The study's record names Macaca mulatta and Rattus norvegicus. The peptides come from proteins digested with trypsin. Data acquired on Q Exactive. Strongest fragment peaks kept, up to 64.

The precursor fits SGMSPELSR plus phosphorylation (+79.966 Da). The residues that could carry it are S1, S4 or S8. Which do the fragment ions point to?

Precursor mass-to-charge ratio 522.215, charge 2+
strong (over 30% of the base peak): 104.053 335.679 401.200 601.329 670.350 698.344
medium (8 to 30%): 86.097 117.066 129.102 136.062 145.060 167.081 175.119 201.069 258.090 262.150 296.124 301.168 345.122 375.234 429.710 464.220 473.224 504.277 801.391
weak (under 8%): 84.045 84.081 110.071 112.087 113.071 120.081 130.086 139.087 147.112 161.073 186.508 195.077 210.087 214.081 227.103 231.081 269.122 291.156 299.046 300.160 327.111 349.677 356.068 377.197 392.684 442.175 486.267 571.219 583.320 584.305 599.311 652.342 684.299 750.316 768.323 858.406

The modification is placed on S4, which gives SGMS(ph)PELSR. S4 accounts for b2 at 145.060 and y6 at 768.323, which S1 cannot do. Ion evidence (y3 at 375.234, y4 at 504.277 and y5 at 601.329) fits S4, not S8.

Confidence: 99%
Fragment matches: 84.045: Imm-E-H2O, 86.097: Imm-L/I, 104.053: Imm-M, 112.087: Imm-R-NH3, 117.066: a2, 145.060: b2, 175.119: y1, 227.103: int PE, 258.090: b3-H2O, 262.150: y2, 299.046: int MS(ph), 301.168: y5²⁺, 335.679: y6-H3PO4²⁺, 345.122: b4-H3PO4, 356.068: int GMS(ph), 375.234: y3, 401.200: y7-H3PO4²⁺, 429.710: y8-H3PO4²⁺, 442.175: b5-H3PO4, 473.224: precursor-H3PO4²⁺, 486.267: y4-H2O, 504.277: y4, 571.219: b6-H3PO4, 583.320: y5-H2O, 584.305: y5-NH3, 601.329: y5, 670.350: y6-H3PO4, 684.299: b7-H3PO4, 750.316: y6-H2O, 768.323: y6, 801.391: y7-H3PO4, 858.406: y8-H3PO4